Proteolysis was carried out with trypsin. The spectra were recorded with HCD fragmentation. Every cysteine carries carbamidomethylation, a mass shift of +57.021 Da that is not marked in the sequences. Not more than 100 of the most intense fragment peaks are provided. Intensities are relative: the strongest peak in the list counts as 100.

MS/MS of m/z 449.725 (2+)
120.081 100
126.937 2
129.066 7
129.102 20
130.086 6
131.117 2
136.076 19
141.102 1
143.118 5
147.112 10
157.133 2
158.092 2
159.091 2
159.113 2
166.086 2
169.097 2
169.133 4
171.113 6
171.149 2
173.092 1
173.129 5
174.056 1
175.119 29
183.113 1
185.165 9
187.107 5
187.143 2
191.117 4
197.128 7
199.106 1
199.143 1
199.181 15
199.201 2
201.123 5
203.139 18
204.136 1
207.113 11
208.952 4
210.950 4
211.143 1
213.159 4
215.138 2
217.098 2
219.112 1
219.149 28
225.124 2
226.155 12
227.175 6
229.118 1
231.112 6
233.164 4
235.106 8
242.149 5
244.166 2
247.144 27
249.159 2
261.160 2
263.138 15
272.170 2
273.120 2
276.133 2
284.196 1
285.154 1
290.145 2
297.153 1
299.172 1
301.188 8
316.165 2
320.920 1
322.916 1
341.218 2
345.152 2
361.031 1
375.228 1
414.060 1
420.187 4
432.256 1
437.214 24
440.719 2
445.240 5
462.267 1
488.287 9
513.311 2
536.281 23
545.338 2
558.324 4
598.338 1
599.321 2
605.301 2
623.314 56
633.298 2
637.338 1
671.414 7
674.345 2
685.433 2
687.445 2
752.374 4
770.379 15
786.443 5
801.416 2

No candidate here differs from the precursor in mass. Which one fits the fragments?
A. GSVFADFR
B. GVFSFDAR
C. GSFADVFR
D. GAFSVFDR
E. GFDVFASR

D, which is GAFSVFDR. A count of matched b and y ions gives 2 for A, 1 for B, 2 for C, 8 for D and 1 for E.

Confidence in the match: 99%
Peak labels: 120.081 [immonium F]; 129.066 [b(2)]; 158.092 [y(1)-NH3]; 159.113 [SV-CO internal]; 169.097 [SV-H2O internal]; 175.119 [y(1)]; 187.107 [SV internal]; 191.117 [AF-CO internal]; 207.113 [FS-CO internal]; 217.098 [FS-H2O internal]; 219.112 [AF internal]; 219.149 [VF-CO internal]; 235.106 [FS internal]; 247.144 [VF internal]; 273.120 [y(2)-NH3]; 276.133 [b(3)]; 290.145 [y(2)]; 345.152 [b(4)-H2O]; 420.187 [y(3)-NH3]; 437.214 [y(3)]; 440.719 [p-H2O²⁺]; 536.281 [y(4)]; 605.301 [y(5)-H2O]; 623.314 [y(5)]; 752.374 [y(6)-H2O]; 770.379 [y(6)]